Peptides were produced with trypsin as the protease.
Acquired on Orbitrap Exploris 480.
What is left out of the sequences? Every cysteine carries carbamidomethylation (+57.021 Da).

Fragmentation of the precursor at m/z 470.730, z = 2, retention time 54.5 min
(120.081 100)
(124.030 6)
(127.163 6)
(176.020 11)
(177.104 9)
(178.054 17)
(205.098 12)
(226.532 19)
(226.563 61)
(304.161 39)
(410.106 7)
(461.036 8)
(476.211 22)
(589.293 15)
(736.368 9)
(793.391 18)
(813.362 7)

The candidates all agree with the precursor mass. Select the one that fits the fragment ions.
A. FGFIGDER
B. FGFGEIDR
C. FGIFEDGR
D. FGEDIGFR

Answer: A, FGFIGDER. Totals of matched b and y ions: 6 for A, 4 for B, 4 for C and 4 for D.

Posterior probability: 99%
Interpreted peaks:
ion	m/z
imm F	120.081
y(2)	304.161
y(4)	476.211
y(7)	793.391
y(5)	589.293
b(2)	205.098
y(6)	736.368
a(2)	177.104